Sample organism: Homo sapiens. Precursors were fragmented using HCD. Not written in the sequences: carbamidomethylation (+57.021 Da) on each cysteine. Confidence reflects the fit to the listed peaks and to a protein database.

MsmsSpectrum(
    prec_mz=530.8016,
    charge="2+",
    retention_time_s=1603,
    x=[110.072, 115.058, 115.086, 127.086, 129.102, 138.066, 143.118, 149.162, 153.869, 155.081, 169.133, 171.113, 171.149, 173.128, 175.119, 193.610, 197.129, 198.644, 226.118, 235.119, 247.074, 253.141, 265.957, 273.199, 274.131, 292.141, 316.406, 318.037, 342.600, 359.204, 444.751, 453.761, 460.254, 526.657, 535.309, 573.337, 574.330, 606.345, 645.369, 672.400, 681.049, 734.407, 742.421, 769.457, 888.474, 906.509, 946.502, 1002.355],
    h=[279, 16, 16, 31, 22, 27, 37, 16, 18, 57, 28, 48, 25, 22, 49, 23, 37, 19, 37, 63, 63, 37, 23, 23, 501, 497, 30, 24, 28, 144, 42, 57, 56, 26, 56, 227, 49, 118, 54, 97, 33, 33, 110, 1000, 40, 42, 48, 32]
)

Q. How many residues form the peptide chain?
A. Residues: 10.

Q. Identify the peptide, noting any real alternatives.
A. GPHPVITPSR, 99%

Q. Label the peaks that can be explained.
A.
- imm(H), 110.072
- a2, 127.086
- b2, 155.081
- PV-28 internal, 169.133
- y1, 175.119
- PV internal, 197.129
- PH internal, 235.119
- b3-18, 274.131
- b3, 292.141
- y3, 359.204
- y8-18(2+), 444.751
- y8(2+), 453.761
- y4, 460.254
- y5, 573.337
- PHPVIT internal, 645.369
- y6, 672.400
- y7, 769.457
- y8, 906.509

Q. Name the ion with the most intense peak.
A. Identity of m/z 769.457: y7 - the last 7 residues (PVITPSR), charge 1+.